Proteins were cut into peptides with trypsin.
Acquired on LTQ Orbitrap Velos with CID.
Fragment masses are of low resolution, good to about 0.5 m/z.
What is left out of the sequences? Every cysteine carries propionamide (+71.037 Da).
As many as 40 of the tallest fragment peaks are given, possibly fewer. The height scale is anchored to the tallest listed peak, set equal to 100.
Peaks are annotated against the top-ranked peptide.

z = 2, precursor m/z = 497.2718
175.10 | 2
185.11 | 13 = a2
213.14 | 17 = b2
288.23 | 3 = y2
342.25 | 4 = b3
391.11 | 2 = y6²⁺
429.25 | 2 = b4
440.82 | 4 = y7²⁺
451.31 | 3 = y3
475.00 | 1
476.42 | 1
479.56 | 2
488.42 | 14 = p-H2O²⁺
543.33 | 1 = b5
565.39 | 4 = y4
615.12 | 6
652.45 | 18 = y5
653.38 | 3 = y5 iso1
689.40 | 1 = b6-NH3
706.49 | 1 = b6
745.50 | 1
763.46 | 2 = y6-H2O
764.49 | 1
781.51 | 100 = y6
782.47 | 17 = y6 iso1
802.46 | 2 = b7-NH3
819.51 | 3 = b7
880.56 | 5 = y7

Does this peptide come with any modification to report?
No, none to report.

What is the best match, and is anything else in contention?
IVESNYIR
Chance of being right: 99%

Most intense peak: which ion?
m/z 781.51, ion y6, the last 6 residues (ESNYIR), charge 1+.

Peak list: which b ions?
b2, b3, b4, b5, b6 and b7.

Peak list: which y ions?
y2, y3, y4, y5, y6 and y7.

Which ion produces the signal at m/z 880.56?
The m/z 880.56 peak is y7, meaning the last 7 residues (VESNYIR), charge 1+.